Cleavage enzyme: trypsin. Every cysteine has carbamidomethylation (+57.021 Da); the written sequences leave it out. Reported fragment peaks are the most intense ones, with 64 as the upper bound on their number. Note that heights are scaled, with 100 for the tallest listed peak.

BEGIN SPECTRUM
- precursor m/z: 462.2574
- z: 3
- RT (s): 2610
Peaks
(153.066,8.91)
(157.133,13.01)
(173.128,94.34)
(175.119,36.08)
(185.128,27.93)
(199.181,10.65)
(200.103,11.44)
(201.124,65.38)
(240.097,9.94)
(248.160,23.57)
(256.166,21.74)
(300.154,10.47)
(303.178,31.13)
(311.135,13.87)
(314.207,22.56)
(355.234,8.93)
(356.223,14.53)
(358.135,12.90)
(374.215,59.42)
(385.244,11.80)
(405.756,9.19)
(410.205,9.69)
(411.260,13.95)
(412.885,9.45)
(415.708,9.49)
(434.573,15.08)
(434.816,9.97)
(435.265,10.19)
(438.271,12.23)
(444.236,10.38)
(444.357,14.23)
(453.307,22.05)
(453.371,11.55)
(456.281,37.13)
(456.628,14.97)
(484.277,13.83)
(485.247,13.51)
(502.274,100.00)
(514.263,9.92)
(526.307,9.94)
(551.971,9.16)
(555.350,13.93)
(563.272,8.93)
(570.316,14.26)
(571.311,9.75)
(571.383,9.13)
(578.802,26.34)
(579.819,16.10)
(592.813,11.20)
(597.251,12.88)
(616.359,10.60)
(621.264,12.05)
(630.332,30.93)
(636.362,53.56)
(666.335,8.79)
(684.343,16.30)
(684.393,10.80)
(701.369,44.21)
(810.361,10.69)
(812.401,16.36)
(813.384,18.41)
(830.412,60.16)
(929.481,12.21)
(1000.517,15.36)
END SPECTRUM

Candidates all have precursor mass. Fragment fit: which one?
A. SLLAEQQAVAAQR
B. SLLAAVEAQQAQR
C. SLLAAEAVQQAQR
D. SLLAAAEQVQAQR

Answer: B, SLLAAVEAQQAQR.

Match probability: 99%
Peak labels: 157.13: int. LA-CO, 173.13: a2, 175.12: y1, 185.13: int. LA, 200.10: int. AQ, 201.12: b2, 256.17: int. LAA, 300.15: int. AVE, 303.18: y2, 314.21: b3, 355.23: int. LAAV, 374.22: y3, 385.24: b4, 415.71: y7^2+, 438.27: b5-H2O, 456.28: b5, 485.25: y4-NH3, 502.27: y4, 555.35: b6, 630.33: y5, 684.34: y6-NH3, 684.39: b7, 701.37: y6, 812.40: y7-H2O, 813.38: y7-NH3, 830.41: y7, 929.48: y8, 1000.52: y9